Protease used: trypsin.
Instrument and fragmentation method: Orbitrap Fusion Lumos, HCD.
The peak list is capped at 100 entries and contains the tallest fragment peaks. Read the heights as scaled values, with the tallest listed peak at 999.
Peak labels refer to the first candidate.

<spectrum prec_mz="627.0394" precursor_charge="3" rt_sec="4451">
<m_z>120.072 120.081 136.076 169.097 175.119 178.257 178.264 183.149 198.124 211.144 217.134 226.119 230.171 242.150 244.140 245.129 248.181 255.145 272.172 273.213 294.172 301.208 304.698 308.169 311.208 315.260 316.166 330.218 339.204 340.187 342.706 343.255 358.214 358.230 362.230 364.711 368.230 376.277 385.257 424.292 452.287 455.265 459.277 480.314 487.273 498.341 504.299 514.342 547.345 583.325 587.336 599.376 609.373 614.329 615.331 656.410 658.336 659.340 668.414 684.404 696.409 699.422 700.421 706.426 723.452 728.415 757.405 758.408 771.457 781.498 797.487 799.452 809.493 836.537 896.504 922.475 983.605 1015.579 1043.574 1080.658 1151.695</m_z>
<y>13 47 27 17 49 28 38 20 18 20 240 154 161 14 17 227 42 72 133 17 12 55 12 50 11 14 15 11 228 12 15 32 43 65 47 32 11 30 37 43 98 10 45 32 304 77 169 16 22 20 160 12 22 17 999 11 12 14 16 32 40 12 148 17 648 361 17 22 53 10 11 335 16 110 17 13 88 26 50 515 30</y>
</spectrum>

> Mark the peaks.
120.081 F immonium | 169.097 int. AP | 175.119 y(1) | 183.149 int. LP-CO | 198.124 int. PQ-CO | 211.144 int. LP | 217.134 int. PF-CO | 226.119 int. PQ | 230.171 whole tag | 242.150 int. QL | 245.129 int. PF | 255.145 y(2)-NH3 | 272.172 y(2) | 273.213 a(1) | 301.208 b(1) | 316.166 int. APF | 339.204 int. LPQ | 358.214 int. PFL | 358.230 b(2) | 362.230 y(6)++ | 368.230 y(3)-NH3 | 385.257 y(3) | 452.287 int. LPQL | 455.265 int. PFLP | 459.277 a(3) | 487.273 b(3) | 498.341 y(4) | 583.325 int. PFLPQ | 587.336 a(4) | 609.373 y(5)-NH3 | 615.331 b(4) | 696.409 int. PFLPQL | 700.421 a(5) | 706.426 y(6)-NH3 | 723.452 y(6) | 728.415 b(5) | 771.457 a(6) | 799.452 b(6) | 836.537 y(7) | 896.504 b(7) | 983.605 y(8) | 1015.579 a(8) | 1043.574 b(8) | 1080.658 y(9) | 1151.695 y(10)

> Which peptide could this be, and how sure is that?
(tmt)-AGEQLAPFLPQLIPR
Confidence in the match: near certain

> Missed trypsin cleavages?
It has none.